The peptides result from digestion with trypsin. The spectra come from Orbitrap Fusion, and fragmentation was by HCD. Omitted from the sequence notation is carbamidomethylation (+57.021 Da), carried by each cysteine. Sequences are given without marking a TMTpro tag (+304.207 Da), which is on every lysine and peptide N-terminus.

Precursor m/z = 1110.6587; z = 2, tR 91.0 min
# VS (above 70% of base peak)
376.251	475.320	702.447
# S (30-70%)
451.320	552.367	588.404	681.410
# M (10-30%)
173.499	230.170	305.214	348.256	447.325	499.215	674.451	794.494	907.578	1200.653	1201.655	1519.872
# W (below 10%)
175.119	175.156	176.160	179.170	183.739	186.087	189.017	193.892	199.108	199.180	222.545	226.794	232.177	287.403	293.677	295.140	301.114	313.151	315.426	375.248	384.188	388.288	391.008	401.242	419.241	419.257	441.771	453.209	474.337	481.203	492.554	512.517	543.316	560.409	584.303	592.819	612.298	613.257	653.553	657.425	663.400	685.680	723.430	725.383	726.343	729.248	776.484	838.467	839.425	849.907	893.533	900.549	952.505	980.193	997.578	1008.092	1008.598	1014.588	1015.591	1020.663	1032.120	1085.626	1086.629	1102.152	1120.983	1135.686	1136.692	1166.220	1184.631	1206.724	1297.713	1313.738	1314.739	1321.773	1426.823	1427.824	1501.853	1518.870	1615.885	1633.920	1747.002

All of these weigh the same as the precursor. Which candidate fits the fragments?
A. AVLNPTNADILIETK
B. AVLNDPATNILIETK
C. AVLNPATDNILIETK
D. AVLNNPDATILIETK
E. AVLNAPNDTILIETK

Chosen: A (AVLNPTNADILIETK). Matched b and y ions: 19 for A, 15 for B, 15 for C, 14 for D and 14 for E.

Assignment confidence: 99%
Fragment assignments: int(NA) at 186.087, int(PT) at 199.108, int(NPT-H2O) at 295.140, int(NAD) at 301.114, intact tag at 305.214, int(NPT) at 313.151, a1 at 348.256, b1 at 376.251, int(PTNA) at 384.188, a2 at 447.325, y1 at 451.320, b2 at 475.320, int(PTNAD) at 499.215, y2 at 552.367, a3 at 560.409, b3 at 588.404, int(PTNADI) at 612.298, y3-H2O at 663.400, a4 at 674.451, y3 at 681.410, b4 at 702.447, y4-H2O at 776.484, y4 at 794.494, b6 at 900.549, y5 at 907.578, b7 at 1014.588, y6 at 1020.663, b8 at 1085.626, precursor-NH3++ at 1102.152, y7 at 1135.686, y7 iso1 at 1136.692, b9 at 1200.653, b9 iso1 at 1201.655, y8 at 1206.724, b10 at 1313.738, b11 at 1426.823, y11-NH3 at 1501.853, y11 at 1518.870, y12-NH3 at 1615.885